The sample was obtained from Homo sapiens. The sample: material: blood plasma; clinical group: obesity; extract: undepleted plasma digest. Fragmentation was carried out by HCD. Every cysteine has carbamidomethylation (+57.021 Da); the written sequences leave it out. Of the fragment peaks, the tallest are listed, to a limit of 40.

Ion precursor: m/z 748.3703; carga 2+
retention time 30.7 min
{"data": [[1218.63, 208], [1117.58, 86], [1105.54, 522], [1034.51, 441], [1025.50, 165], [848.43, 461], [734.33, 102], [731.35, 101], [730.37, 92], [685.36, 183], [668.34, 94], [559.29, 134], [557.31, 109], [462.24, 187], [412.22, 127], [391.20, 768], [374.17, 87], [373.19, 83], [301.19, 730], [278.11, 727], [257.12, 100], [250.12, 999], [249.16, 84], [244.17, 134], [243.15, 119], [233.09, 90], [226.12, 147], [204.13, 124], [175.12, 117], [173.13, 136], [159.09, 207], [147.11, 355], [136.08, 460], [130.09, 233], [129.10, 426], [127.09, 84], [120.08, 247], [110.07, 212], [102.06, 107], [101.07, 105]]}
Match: NYLAWYQQKPGQ
Probability: 99%
Runners-up: n/a
Modified residues: none | Chemical formula: C70H98N18O19 | Precursor error: +0.3 ppm | Bond coverage: 6 of 11 | Protein's organism: Homo sapiens
Labelled peaks: imm Q at 101.07 | imm Y at 136.08 | imm W at 159.09 | a2 at 250.12 | int(QQ) at 257.12 | b2 at 278.11 | b3-18 at 373.19 | b3-17 at 374.17 | b3 at 391.20 | y4-17 at 412.22 | b4 at 462.24 | y5 at 557.31 | y6-17 at 668.34 | y6 at 685.36 | y7 at 848.43 | y8 at 1034.51 | y9 at 1105.54 | y10 at 1218.63